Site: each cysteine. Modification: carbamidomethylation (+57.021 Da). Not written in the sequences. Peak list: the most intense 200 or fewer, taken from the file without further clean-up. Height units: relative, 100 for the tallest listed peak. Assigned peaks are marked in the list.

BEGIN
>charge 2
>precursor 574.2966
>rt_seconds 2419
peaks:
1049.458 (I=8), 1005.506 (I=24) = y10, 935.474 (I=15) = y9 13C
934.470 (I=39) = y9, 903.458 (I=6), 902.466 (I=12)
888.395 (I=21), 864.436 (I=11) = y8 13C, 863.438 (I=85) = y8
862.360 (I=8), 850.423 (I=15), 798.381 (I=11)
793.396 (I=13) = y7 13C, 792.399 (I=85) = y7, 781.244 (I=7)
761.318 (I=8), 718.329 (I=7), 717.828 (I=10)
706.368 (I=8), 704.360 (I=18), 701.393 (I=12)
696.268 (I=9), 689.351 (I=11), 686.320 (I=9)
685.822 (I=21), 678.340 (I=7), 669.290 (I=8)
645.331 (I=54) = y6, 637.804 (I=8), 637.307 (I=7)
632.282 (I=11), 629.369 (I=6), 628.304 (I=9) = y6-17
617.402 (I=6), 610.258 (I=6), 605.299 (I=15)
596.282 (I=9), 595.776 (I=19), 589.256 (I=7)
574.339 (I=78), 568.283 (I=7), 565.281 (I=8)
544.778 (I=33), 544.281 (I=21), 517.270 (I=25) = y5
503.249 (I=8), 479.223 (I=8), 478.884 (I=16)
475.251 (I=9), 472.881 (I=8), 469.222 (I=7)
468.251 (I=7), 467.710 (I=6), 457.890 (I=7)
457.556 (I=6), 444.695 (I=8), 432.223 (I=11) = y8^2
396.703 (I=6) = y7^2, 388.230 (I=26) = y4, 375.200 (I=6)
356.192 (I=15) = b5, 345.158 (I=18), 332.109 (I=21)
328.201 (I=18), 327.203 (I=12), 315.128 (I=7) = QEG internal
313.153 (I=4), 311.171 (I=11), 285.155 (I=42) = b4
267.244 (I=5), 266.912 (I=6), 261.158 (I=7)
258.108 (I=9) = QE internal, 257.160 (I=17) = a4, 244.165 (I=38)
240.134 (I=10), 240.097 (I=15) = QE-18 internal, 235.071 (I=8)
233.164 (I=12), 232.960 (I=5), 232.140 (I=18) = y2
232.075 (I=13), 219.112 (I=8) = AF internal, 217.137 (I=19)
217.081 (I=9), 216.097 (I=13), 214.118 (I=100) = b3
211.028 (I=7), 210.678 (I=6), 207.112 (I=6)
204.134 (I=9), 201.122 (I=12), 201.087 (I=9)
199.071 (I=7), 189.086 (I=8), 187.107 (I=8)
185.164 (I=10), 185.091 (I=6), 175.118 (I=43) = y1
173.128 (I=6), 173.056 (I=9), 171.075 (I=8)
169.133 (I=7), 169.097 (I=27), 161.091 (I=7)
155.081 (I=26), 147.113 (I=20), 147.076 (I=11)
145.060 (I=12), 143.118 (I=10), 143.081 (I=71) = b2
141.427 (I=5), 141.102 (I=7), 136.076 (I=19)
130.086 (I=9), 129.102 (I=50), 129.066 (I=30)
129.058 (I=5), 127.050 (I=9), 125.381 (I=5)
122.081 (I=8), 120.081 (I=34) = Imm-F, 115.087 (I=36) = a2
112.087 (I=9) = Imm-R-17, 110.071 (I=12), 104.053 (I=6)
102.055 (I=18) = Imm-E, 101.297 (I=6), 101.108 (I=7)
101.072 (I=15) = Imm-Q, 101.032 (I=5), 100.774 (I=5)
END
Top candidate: AAAAAFQEGVGR (99%)
Calculated mass: 1146.5782 Da; Precursor mass error: +0.4 ppm; Cleavages seen: 9 of 11; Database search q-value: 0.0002; Precursor neutral mass: 1146.579 Da; Order taken from the database: G9-V10

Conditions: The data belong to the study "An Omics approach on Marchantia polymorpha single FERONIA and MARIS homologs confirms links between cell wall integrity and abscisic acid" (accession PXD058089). Species of origin: Marchantia polymorpha. Sample conditions: run type: fraction series; material: thallus with rhizoids; pooled conditions: Tak-1, Tak-2, Mpfer-1, Mpmri-1; extract: strong cation exchange fractionation; fraction: SCX fraction 6. The sample was digested using trypsin. Instrument: Q Exactive Plus (fragmentation by HCD).